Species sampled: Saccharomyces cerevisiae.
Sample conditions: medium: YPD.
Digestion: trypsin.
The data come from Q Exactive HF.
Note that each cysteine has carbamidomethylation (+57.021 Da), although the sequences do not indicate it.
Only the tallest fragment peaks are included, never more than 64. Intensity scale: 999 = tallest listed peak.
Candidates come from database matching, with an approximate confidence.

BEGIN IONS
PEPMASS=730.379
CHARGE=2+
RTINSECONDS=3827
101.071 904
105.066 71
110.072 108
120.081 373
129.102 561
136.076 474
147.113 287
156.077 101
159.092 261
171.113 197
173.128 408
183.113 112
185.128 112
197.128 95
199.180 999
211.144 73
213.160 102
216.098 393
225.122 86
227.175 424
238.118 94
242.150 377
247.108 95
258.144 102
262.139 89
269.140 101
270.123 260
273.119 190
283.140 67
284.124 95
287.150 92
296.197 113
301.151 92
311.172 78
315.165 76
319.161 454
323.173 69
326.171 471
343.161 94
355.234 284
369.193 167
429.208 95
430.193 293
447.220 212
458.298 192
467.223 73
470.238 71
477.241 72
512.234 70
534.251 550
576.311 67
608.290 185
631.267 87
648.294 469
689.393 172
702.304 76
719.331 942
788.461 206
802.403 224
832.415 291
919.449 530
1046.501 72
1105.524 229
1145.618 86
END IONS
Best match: LLQWSIANSQGDK (99%)
Theoretical neutral mass: 1458.7467 Da
Cleavages seen: 11 of 12
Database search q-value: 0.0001
From protein: Hsp70 nucleotide exchange factor FES1 (FES1, P38260)
Protein positions: 4-16
Taxon: Saccharomyces cerevisiae
Stretches of unproven order: none
Peak labels: imm. Q 101.07, y1-H2O 129.10, y1 147.11, imm. W 159.09, int IA 185.13, a2 199.18, int SQ 216.10, b2 227.18, int LQ 242.15, y2 262.14, int ANS 273.12, y3-H2O 301.15, y3 319.16, b3 355.23, y4-H2O 429.21, y4-NH3 430.19, y4 447.22, y5 534.25, y11-H2O++ 608.29, y6-NH3 631.27, y6 648.29, y7-NH3 702.30, y7 719.33, y8 832.42, y9 919.45, y10 1105.52